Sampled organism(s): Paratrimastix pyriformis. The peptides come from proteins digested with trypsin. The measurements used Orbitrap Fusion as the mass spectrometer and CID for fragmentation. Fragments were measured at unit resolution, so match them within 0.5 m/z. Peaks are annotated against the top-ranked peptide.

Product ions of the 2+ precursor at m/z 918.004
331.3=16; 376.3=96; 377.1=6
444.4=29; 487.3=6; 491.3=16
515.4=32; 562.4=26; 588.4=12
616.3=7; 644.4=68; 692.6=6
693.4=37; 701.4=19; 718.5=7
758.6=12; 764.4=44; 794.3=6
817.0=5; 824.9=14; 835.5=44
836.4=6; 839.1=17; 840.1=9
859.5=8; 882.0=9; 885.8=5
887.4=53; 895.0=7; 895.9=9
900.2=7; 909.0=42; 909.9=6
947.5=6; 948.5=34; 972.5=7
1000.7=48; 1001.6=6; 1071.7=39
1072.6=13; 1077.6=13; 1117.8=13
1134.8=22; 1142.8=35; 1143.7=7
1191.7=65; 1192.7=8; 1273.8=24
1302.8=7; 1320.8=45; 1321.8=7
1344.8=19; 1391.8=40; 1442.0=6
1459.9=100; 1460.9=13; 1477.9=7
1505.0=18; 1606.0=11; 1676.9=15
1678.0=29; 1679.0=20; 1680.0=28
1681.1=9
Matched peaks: 376.3: y1, 491.3: y2, 562.4: y3, 693.4: y4, 764.4: y5, 835.5: y6, 948.5: y7, 1077.6: y8, 1134.8: y9, 1191.7: y10, 1320.8: y11, 1391.8: y12, 1505.0: y13, 331.3: b1, 444.4: b2, 515.4: b3, 644.4: b4, 701.4: b5, 758.6: b6, 887.4: b7, 1000.7: b8, 1071.7: b9, 1142.8: b10, 1273.8: b11, 1344.8: b12, 1459.9: b13, 1302.8: y11-H2O, 487.3: a3, 616.3: a4, 859.5: a7, 909.0: p-H2O^2, 836.4: y6 isotope, 1001.6: b8 isotope, 1072.6: b9 isotope, 1143.7: b10 isotope, 1192.7: y10 isotope, 1321.8: y11 isotope, 1460.9: b13 isotope
Assignment: [TMT6plex]-TLAEGGELAAMADK[TMT6plex]
Conf.: 99%
Mods: a TMT 6/10/11-plex tag on the N-terminus and a TMT 6/10/11-plex tag on K14 | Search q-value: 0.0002 | Source protein: Adenylate kinase 7 (PAPYR_3531, A0ABQ8UMS1) | Organism: Paratrimastix pyriformis | Neutral mass: 1833.993 Da | Order not fixed by the main ion series: none